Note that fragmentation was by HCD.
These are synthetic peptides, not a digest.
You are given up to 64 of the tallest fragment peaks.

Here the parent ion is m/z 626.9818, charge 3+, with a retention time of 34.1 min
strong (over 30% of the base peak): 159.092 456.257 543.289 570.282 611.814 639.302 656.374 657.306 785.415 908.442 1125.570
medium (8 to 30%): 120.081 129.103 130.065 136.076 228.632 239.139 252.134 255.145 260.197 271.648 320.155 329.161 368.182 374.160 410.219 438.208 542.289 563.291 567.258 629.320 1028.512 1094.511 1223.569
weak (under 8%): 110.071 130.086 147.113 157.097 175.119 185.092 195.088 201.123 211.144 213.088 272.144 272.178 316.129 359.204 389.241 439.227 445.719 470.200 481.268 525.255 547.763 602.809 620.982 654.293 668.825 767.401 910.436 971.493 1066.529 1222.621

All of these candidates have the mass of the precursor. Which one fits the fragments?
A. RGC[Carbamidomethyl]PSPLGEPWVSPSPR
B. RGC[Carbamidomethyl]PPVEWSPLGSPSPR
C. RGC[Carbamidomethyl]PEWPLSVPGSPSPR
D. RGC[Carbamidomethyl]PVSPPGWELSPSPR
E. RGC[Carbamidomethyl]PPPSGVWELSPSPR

(D)

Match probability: 99%
Peak identities: 157.097 int. SP-CO, 159.092 immonium W, 175.119 y1, 185.092 int. SP, 201.123 int. LS, 228.632 y4++, 252.134 int. PPG, 255.145 y2-NH3, 272.144 y5++, 316.129 int. WE, 320.155 b6-H2O++, 329.161 b6++, 359.204 y3, 374.160 b3, 439.227 y4-NH3, 445.719 b9-H2O++, 456.257 y4, 470.200 int. PGWE, 542.289 a5, 543.289 y5, 547.763 b10++, 563.291 y10++, 567.258 int. PPGWE, 570.282 b5, 602.809 y11-H2O++, 611.814 y11++, 620.982 prec-H2O+++, 629.320 a6, 639.302 b6-H2O, 656.374 y6, 657.306 b6, 668.825 b12++, 767.401 y7-H2O, 785.415 y7, 908.442 b9, 971.493 y8, 1028.512 y9, 1066.529 a10, 1094.511 b10, 1125.570 y10, 1222.621 y11, 1223.569 b11